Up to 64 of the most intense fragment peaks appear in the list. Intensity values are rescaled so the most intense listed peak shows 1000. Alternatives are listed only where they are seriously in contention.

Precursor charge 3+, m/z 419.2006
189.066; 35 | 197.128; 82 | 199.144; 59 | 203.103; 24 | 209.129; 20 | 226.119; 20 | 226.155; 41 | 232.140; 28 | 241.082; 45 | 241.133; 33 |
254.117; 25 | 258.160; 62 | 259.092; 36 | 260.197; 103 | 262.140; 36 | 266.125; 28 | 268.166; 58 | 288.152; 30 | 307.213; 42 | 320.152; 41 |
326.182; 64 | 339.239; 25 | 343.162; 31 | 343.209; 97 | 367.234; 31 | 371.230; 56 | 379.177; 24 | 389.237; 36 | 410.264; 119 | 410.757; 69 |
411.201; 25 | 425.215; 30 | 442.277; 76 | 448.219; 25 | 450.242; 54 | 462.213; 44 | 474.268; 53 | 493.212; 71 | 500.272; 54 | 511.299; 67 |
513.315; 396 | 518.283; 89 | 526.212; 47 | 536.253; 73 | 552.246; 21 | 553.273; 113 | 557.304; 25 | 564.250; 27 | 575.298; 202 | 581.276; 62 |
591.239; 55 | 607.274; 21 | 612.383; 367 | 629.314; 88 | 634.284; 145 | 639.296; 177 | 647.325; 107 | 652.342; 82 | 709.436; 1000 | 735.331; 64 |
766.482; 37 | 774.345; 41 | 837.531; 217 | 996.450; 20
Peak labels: y2 = 260.20, y3-H2O = 371.23, y3 = 389.24, y4-H2O = 500.27, y4 = 518.28, y5-H2O = 629.31, y5 = 647.33, y8 = 996.45
Proposed sequence: MKDAYEEEIK
Match confidence: good, 90%
Also possible: none
Monoisotopic mass: 1254.5802 Da
Cleavages seen: 5 of 9
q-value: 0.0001
Protein match: General transcriptional corepressor TUP1 (TUP1, P16649)

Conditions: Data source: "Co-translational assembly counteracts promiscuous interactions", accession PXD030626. The sample analysed here came from Saccharomyces cerevisiae. Sample conditions: material: affinity pull-down eluate. enzyme=trypsin. Instrument for these spectra: Orbitrap Fusion Lumos. Fragment m/z values are singly charged equivalents where a charge could be assigned, and as recorded otherwise.